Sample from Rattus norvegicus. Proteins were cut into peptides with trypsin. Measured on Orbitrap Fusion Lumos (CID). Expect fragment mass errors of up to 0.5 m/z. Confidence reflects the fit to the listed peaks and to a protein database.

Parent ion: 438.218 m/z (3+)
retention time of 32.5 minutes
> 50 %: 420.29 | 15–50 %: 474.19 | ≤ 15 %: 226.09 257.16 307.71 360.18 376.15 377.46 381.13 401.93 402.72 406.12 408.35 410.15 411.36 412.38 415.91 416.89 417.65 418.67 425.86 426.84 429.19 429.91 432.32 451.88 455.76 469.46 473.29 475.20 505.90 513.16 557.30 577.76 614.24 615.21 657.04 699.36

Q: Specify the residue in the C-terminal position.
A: Arginine, written R.

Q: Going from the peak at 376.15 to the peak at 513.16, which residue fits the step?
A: Measured gap 137.01 versus residue mass 137.06: a match to histidine (H).

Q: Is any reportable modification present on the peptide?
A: Yep: a TMT 6/10/11-plex tag on the N-terminus.

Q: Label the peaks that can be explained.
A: 376.15 -> y3 +SNR; 513.16 -> y4 +H; 614.24 -> y5 +T; 420.29 -> y7^2+ +PQ; 474.19 -> b2 +[TMT6plex]-ED; 411.36 -> y7-H2O^2+; 432.32 -> prec-H2O^3+; 475.20 -> b2 13C; 615.21 -> y5 13C

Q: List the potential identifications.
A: [TMT6plex]-EDPQTHSNR - 0.95

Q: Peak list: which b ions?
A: b2.

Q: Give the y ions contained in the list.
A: y3, y4, y5 and y7.

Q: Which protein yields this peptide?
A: Heat shock protein HSP 90-beta (Hsp90ab1, P34058), residues 671 to 679 (other genes whose proteins hold it: 1).

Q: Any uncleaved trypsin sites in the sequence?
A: No site was missed.